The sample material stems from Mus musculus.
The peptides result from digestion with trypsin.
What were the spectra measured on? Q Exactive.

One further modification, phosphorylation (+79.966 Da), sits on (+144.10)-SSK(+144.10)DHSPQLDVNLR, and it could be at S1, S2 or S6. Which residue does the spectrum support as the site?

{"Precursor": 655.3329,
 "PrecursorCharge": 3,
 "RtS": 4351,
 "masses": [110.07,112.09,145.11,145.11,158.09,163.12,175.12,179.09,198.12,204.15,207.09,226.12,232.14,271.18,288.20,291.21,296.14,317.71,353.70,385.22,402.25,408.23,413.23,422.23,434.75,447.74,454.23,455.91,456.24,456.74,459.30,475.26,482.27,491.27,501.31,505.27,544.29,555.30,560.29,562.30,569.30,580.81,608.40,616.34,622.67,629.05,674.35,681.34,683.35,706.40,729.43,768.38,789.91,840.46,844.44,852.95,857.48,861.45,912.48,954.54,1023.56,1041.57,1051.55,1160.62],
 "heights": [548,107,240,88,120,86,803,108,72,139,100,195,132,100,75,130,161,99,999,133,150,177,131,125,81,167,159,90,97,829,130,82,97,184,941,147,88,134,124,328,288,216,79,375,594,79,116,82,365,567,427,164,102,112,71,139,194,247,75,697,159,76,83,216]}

The modified residue is S6: (+144.10)-SSK(+144.10)DHS(+79.97)PQLDVNLR. The signal assigned to b4++ at 353.70, b5++ at 422.23 and b4 at 706.40 is compatible with S6 and not with S2. The ions b1 at 232.14, b4++ at 353.70 and b4 at 706.40 fit S6 and not S1.

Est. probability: 0.99
Fragment assignments: 110.07: imm(H) | 112.09: imm(R-NH3) | 145.11: intact tag | 158.09: y1-NH3 | 175.12: y1 | 198.12: int. PQ-CO | 204.15: a1 | 226.12: int. PQ | 232.14: b1 | 271.18: y2-NH3 | 288.20: y2 | 353.70: b4++ | 385.22: y3-NH3 | 402.25: y3 | 413.23: b5-H2O++ | 422.23: b5++ | 454.23: int. PQLD | 456.74: b6-H3PO4++ | 475.26: int. SK(+144.10)D | 501.31: y4 | 505.27: b7-H3PO4++ | 569.30: b8-H3PO4++ | 580.81: y10-H3PO4++ | 616.34: y5 | 622.67: precursor-H3PO4+++ | 683.35: b10-H3PO4++ | 706.40: b4 | 729.43: y6 | 789.91: b12-H3PO4++ | 840.46: y7-NH3 | 857.48: y7 | 912.48: b6-H3PO4 | 954.54: y8 | 1023.56: y9-H3PO4 | 1160.62: y10-H3PO4